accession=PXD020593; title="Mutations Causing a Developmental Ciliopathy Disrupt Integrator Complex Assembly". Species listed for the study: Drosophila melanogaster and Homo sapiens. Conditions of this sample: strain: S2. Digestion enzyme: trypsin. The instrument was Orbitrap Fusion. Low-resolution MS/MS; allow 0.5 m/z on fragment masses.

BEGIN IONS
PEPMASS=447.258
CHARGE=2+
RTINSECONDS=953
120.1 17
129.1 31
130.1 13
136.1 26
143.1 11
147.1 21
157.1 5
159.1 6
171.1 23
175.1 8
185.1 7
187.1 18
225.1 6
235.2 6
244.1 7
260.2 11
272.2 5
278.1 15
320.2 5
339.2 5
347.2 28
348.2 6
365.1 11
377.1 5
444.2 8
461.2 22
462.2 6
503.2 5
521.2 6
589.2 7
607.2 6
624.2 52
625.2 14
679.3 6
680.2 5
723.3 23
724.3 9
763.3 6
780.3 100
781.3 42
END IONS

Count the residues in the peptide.
It contains 8 residues.

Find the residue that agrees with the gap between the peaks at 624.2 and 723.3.
A gap of 99.1 fits valine (V), residue mass 99.1.

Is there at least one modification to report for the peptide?
No modification to report.

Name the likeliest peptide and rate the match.
IGVYNSLK, 99%

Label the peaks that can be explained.
780.3,y7
624.2,y5
781.3,y7 13C
129.1,y1-H2O
347.2,y3
136.1,Y immonium
723.3,y6
171.1,b2
461.2,y4
147.1,y1
625.2,y5 13C
143.1,a2
260.2,y2
724.3,y6 13C
444.2,y4-NH3
462.2,y4 13C
763.3,y7-NH3
607.2,y5-NH3